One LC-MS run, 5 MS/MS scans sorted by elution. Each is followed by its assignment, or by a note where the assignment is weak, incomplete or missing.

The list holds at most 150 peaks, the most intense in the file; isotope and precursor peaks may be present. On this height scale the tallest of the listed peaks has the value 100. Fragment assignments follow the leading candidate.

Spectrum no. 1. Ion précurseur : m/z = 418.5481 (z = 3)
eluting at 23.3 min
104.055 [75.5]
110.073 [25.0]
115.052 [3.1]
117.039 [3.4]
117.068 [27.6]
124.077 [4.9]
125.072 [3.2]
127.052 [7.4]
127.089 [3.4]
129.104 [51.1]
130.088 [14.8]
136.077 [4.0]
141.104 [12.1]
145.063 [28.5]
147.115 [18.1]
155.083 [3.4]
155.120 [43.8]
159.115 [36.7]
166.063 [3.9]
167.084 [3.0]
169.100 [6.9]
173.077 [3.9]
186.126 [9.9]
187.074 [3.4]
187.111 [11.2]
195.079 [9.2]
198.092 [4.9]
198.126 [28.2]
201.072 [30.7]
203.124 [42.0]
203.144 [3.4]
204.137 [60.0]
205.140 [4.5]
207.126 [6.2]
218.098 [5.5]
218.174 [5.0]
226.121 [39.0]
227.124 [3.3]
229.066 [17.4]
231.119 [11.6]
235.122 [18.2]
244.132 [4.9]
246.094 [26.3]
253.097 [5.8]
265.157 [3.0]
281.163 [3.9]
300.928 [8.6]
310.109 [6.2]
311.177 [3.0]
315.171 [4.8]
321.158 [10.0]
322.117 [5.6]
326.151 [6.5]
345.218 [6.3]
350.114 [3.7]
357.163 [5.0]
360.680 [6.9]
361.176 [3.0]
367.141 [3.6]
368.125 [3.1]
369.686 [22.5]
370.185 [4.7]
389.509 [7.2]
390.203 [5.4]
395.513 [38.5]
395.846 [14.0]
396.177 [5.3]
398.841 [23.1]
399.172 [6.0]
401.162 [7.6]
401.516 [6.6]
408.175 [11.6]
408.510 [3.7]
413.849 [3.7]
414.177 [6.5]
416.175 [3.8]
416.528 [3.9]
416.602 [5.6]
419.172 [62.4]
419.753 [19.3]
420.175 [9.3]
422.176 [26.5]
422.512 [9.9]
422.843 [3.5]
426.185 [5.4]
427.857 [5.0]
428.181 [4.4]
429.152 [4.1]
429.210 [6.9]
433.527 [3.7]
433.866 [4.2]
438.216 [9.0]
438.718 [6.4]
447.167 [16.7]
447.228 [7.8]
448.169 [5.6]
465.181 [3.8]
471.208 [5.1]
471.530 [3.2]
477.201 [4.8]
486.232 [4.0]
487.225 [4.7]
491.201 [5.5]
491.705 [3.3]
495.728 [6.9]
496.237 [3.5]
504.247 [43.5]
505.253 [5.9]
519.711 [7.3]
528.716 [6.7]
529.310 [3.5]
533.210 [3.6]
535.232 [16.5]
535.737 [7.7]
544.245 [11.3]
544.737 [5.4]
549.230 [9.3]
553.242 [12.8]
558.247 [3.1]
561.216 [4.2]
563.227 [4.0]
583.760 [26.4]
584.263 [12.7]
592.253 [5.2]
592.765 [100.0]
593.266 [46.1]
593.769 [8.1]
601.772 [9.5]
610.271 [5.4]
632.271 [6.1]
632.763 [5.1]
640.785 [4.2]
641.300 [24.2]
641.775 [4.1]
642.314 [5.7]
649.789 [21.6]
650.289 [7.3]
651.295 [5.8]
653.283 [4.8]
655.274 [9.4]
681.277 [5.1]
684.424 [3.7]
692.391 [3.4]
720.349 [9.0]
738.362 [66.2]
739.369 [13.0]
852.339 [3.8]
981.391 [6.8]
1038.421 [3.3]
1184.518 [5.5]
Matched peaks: y2 204.14 | y1-H2O 129.10 | y1 147.12 | y1-NH3 130.09 | y2-NH3 187.11 | b4 429.21 | b3 315.17 | y2 isotope 205.14 | immonium Y 136.08
Sequence: NTVNVTGYNSGK [probable]
Intensity explained: 10% | Backbone bonds with an ion: 4 of 11 | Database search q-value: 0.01 | Species: Carnobacterium maltaromaticum

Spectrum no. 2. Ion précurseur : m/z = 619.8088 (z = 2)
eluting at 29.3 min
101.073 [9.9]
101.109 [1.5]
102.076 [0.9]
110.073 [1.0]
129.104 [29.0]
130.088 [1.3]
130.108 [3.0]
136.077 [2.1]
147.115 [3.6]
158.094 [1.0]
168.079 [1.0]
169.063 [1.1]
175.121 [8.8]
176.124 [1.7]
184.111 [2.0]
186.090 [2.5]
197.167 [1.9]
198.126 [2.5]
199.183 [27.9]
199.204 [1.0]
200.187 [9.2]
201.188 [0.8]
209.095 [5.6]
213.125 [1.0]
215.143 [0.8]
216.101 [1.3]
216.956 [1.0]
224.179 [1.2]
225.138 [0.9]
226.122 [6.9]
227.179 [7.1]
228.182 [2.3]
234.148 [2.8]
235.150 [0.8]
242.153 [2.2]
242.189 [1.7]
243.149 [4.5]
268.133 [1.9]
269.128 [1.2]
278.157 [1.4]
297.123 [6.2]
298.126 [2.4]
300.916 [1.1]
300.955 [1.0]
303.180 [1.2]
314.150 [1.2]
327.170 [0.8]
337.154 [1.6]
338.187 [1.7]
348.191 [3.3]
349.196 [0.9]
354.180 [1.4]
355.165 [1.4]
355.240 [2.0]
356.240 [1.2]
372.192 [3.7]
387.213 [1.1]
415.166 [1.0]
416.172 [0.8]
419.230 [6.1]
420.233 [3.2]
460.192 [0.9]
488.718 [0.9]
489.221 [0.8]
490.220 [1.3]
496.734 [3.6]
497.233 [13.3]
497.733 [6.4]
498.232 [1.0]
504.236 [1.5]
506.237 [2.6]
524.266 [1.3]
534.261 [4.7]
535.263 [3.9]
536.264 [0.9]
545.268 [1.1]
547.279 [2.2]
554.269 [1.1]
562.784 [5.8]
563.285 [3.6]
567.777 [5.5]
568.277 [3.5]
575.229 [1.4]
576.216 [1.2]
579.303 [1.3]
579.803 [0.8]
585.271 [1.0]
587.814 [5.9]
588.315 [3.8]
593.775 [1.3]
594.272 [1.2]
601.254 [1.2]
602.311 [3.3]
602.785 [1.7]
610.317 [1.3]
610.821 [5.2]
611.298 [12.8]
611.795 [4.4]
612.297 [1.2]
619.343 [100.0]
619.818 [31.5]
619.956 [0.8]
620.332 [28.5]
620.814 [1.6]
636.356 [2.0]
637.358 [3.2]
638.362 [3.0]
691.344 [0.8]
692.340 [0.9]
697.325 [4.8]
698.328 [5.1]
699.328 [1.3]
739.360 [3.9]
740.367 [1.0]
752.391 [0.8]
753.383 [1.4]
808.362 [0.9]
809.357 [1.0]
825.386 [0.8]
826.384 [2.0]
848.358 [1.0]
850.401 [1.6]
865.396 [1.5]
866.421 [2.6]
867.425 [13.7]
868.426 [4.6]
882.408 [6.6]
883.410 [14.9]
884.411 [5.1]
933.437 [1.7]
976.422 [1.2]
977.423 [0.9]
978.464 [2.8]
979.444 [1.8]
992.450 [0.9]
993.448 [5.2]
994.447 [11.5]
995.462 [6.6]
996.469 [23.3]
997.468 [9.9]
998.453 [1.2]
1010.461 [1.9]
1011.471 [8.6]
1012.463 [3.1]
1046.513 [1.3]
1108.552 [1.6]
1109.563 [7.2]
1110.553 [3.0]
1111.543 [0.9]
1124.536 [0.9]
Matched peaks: y7 996.47 | b7-H2O 883.41 | y6 867.43 | y4 611.30 | immonium Q 101.07 | y7 isotope 997.47 | y1 175.12 | b2-NH3 226.12 | y8++ 562.78 | b7-H2O isotope 884.41 | y6 isotope 868.43 | b2 243.15 | y5 739.36 | b3 372.19 | y8++ isotope 563.29 | y7-H2O 978.46 | immonium Y 136.08 | y7-NH3 979.44 | y1 isotope 176.12 | y2 338.19 | y6-NH3 850.40 | immonium K 101.11 | b3-H2O 354.18 | b3-NH3 355.17 | y7-NH3++ 490.22 | y3 524.27 | y4 isotope 612.30 | y8-NH3++ 554.27 | y5 isotope 740.37 | y1-NH3 158.09 | b2-H2O 225.14 | immonium Q isotope 102.08
Sequence: NKEQQSWYR [secure]
Intensity explained: 24% | Backbone bonds with an ion: 8 of 8 | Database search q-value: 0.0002

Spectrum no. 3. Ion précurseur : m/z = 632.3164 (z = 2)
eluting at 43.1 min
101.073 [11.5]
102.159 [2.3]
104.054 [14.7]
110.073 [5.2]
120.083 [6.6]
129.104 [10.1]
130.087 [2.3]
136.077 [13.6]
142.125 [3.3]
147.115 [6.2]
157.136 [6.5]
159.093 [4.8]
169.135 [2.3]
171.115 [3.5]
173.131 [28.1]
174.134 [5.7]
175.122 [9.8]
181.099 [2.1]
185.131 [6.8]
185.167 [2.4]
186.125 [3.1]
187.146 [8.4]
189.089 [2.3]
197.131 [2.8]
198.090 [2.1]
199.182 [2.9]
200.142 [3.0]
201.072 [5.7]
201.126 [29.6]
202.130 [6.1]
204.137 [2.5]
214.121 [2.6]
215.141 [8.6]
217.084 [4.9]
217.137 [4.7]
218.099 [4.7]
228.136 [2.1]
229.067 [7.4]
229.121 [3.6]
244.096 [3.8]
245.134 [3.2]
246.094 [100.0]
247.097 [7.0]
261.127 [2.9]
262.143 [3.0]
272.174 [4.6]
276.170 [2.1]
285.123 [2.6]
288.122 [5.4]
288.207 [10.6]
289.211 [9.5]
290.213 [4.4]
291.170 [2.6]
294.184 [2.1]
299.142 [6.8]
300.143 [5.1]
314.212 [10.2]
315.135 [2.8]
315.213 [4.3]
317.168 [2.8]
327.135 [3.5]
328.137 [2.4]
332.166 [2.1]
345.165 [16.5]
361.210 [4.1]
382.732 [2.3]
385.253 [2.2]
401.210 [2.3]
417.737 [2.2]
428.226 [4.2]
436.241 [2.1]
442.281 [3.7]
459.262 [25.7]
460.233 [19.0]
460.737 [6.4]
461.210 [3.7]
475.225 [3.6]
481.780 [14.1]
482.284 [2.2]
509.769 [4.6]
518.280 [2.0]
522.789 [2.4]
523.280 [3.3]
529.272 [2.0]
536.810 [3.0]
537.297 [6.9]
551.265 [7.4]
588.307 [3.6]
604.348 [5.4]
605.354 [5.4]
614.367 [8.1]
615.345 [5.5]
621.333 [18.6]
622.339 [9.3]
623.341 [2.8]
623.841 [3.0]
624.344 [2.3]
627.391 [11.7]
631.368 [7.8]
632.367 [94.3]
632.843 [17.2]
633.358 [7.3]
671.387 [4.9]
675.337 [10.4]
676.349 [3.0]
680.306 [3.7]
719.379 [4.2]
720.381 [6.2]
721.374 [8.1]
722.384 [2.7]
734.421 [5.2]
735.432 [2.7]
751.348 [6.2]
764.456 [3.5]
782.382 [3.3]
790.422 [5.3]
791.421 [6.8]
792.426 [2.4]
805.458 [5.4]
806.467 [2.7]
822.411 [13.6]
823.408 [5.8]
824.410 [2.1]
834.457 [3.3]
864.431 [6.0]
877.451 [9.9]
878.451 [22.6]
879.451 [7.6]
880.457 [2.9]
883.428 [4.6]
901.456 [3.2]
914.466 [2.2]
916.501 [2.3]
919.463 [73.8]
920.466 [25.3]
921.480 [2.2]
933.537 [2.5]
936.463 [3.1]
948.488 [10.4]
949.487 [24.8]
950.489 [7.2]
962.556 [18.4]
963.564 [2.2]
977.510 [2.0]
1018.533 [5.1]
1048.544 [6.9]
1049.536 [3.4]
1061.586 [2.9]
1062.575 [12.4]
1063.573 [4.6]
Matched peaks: b2 246.09 | y9 919.46 | y5 459.26 | y9 isotope 920.47 | y9++ 460.23 | b3 345.17 | immonium M 104.05 | y8 822.41 | y7 675.34 | y1-H2O 129.10 | b2-NH3 229.07 | b2 isotope 247.10 | immonium F 120.08 | y9++ isotope 460.74 | y1 147.12 | y8 isotope 823.41 | y10 1018.53 | a2 218.10 | y10++ 509.77 | internal-PFSE 461.21 | y6 588.31 | y9-H2O 901.46 | y2-H2O 186.13 | a3 317.17 | y3 291.17 | y2 204.14 | y1-NH3 130.09 | y8 2nd isotope 824.41 | internal-PFS 332.17
Sequence: MNVPFSEPASGK [secure]
Intensity explained: 33% | Backbone bonds with an ion: 9 of 11 | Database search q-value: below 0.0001
Apparently also in the isolation window: SIIASADQSLTR, charge 2, m/z 631.35; its peaks: y1 175.12 | b2 201.13 | y2 276.17 | b3 314.21 | b4 385.25 | y5 604.35 | y6 719.38 | y8 877.45 | y9 948.49

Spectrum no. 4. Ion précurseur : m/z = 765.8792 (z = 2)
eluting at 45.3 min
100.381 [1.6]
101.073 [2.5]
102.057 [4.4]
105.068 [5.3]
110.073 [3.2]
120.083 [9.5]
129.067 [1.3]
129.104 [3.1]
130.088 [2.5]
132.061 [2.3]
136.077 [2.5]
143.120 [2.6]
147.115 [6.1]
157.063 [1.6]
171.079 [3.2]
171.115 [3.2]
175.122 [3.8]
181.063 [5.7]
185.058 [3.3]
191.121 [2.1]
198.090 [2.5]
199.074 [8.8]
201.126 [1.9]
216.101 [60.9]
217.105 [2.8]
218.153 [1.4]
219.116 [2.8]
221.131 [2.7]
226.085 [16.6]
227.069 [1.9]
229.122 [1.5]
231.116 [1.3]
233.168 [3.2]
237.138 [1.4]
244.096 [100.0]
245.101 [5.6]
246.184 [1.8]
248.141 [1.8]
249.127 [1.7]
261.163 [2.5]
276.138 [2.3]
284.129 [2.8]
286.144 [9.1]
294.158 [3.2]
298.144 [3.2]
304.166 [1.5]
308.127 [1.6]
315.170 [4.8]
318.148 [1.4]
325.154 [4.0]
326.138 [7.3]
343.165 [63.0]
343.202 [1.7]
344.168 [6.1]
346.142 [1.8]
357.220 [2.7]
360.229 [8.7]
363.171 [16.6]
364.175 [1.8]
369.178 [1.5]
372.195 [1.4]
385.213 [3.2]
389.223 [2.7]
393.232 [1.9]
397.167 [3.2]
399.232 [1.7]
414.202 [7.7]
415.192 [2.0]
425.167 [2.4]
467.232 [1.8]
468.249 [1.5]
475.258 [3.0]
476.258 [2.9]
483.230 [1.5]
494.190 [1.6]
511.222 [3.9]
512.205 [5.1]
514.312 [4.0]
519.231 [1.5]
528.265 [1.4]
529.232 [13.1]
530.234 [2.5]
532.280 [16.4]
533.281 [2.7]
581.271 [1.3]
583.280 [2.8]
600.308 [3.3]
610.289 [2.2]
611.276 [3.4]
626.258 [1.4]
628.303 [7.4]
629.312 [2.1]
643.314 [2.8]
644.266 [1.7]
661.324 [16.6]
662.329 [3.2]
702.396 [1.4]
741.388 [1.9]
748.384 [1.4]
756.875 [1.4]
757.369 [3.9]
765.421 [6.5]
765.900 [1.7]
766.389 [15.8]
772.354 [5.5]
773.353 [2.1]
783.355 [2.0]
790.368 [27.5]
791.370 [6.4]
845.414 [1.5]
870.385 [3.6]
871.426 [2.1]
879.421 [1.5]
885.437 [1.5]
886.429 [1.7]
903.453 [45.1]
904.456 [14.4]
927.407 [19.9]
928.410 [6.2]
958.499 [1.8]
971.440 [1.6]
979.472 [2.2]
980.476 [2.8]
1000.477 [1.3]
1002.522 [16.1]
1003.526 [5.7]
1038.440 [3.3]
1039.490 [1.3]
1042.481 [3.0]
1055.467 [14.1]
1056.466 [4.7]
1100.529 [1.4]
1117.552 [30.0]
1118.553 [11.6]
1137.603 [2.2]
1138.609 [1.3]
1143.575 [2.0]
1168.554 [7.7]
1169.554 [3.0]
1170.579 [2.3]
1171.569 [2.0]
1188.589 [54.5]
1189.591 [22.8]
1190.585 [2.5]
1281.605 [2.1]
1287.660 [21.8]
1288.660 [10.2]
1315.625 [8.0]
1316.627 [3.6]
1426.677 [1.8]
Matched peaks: b2 244.10 | b3 343.17 | a2 216.10 | y11 1188.59 | y8 903.45 | y10 1117.55 | y7 790.37 | y11 isotope 1189.59 | y12 1287.66 | b2-H2O 226.09 | y6 661.32 | y5 532.28 | y9 1002.52 | y8 isotope 904.46 | b5 529.23 | y10 isotope 1118.55 | y12 isotope 1288.66 | internal-VAD 286.14 | y3 360.23 | b4 414.20 | b6 628.30 | b3-NH3 326.14 | y7 isotope 791.37 | y1 147.12 | b3 isotope 344.17 | y9 isotope 1003.53 | b2 isotope 245.10 | y7-H2O 772.35 | b5-NH3 512.21 | a3 315.17 | immonium E 102.06 | b3-H2O 325.15 | parent-NH3++ 757.37 | b5-H2O 511.22 | b6-NH3 611.28 | a6 600.31 | y6 isotope 662.33 | internal-VA 171.12 | internal-VADV 385.21 | y1-H2O 129.10 | y4 475.26 | a2 isotope 217.11 | y6-H2O 643.31 | y5 isotope 533.28 | internal-VA-CO 143.12 | b5 isotope 530.23 | y1-NH3 130.09 | y11 2nd isotope 1190.59 | y11-H2O 1170.58 | b6-H2O 610.29 | y7-H2O isotope 773.35 | b6 isotope 629.31 | b2-NH3 227.07 | b7 741.39 | internal-EV-CO 201.13 | y2 246.18 | y3-NH3 343.20 | y8-NH3 886.43 | y8-H2O 885.44 | internal-EV 229.12 | y10-NH3 1100.53 | parent-H2O++ 756.88
Sequence: NEVADVIEEGDNVK [secure]
Intensity explained: 71% | Backbone bonds with an ion: 12 of 13 | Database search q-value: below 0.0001 | Species: Leuconostoc gelidum

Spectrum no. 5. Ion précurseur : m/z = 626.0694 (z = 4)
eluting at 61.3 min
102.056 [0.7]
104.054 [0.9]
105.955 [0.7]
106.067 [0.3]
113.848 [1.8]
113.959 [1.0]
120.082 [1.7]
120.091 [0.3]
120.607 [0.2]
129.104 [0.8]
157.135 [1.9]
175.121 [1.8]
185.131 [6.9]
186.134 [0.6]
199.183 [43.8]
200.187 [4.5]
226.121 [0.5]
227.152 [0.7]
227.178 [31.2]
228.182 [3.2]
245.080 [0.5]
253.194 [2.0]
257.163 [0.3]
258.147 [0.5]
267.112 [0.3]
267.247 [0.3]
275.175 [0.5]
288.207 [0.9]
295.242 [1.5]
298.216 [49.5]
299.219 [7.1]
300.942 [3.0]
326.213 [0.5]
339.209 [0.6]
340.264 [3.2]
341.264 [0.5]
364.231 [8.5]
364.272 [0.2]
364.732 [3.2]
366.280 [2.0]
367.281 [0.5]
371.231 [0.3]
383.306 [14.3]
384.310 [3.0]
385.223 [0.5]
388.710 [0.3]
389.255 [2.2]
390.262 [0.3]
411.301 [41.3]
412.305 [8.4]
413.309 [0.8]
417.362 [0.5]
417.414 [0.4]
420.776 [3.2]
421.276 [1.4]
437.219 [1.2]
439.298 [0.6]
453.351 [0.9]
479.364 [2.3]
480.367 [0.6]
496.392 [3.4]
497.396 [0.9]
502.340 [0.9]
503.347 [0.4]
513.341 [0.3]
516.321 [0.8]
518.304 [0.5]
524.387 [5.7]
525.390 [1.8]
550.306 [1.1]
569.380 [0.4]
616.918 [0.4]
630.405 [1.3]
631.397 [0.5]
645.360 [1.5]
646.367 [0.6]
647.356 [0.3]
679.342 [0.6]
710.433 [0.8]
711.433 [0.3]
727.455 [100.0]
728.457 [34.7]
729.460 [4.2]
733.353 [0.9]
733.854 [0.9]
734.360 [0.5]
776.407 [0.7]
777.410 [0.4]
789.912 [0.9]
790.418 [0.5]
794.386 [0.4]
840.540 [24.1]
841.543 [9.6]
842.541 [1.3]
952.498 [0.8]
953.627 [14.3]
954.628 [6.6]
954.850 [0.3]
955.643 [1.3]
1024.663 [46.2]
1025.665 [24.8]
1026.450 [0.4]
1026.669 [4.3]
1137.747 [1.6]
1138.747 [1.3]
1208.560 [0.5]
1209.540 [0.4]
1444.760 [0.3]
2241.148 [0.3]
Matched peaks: immonium F 120.08 | y5 645.36 | b4 437.22 | b5 550.31 | immonium M 104.05 | y13++ 789.91 | b13++ 733.35 | b13++ isotope 733.85 | y1-H2O 129.10 | y4 516.32 | y6 776.41 | immonium E 102.06 | b6 679.34 | y5 isotope 646.37 | b13++ 2nd isotope 734.36 | y2 275.18 | b11 1208.56 | y3-H2O 385.22 | y13++ isotope 790.42 | y2-NH3 258.15 | y6 isotope 777.41 | b2 267.11 | y10++ 647.36 | y6++ 388.71
Sequence: HEGILEDEDGIKELFMELQQK [uncertain]

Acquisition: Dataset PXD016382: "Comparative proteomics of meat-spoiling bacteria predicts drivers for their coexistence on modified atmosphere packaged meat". Sample conditions: material: bacterial cells; medium: meat simulation medium; time: exponential growth phase. Proteolytic enzyme: trypsin. Which instrument and fragmentation? Q Exactive HF-X and HCD.